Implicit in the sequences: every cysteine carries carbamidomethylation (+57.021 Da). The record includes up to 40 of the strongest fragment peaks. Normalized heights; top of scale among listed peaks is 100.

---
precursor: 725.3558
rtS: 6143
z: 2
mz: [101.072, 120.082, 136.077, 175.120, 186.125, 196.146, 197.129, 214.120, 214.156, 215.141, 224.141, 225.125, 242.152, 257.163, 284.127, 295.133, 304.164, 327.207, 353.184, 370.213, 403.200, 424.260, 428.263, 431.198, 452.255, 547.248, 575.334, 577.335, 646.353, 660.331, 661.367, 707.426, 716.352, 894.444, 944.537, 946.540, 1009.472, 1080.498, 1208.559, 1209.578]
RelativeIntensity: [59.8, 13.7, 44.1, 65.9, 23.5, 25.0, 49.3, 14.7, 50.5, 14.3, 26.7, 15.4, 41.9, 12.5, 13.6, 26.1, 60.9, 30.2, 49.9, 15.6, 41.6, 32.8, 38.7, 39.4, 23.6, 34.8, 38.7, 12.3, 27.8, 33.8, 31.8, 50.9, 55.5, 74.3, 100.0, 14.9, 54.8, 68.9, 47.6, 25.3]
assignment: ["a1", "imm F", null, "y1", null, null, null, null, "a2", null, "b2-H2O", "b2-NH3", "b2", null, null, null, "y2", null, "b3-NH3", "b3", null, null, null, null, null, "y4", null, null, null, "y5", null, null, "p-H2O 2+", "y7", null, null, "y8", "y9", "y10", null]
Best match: QLQADSFIQDER (confidence 99%)
Chemical formula: C61H96N18O23; Monoisotopic mass: 1448.6896 Da; Share of listed intensity explained: 51%; Taxon: Homo sapiens; Measured neutral mass: 1448.697 Da; Order taken from the database: Q1-L2, S6-F7, Q9-D10

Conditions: In terms of species, the sample is from Homo sapiens. Sample conditions: method: Q Exactive, LC-MS/MS. The method of fragmentation was HCD.